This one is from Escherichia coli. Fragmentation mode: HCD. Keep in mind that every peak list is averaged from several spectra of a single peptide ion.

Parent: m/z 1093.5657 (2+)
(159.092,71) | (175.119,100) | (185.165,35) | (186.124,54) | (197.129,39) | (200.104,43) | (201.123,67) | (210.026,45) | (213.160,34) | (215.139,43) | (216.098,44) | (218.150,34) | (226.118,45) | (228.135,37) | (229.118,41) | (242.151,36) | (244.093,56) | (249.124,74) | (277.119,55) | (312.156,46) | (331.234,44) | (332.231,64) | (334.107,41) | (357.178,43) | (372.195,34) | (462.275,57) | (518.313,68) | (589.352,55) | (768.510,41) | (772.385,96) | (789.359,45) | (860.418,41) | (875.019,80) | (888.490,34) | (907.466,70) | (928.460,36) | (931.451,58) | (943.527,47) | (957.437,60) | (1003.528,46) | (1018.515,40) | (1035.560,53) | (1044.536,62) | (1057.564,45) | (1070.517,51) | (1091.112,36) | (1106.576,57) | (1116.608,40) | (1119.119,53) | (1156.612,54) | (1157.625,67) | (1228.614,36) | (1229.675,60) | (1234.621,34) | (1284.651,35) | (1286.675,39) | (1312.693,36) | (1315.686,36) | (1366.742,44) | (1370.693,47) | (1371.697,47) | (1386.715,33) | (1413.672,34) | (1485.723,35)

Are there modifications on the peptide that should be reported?
No reportable modification.

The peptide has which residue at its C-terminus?
K = lysine.

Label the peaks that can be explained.
332.231	y3
518.313	y4
589.352	y5
888.490	y8
1003.528	y9
1116.608	y10
1229.675	y11
1366.742	y12
200.104	b3
957.437	b9
1070.517	b10
1413.672	b13
928.460	y16-H2O(2+)
242.151	internal AGL
159.092	imm. W

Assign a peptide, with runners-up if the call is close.
AAGLSQYEHLIDDAIAWGKK, 99%

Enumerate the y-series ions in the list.
y3, y4, y5, y8, y9, y10, y11 and y12.

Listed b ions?
b3, b9, b10 and b13.

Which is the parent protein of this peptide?
Transaldolase A (talA, P0A867), residues 41 to 60.

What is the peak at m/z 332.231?
m/z 332.231 is due to y3, that is, the last 3 residues (GKK), charge 1+.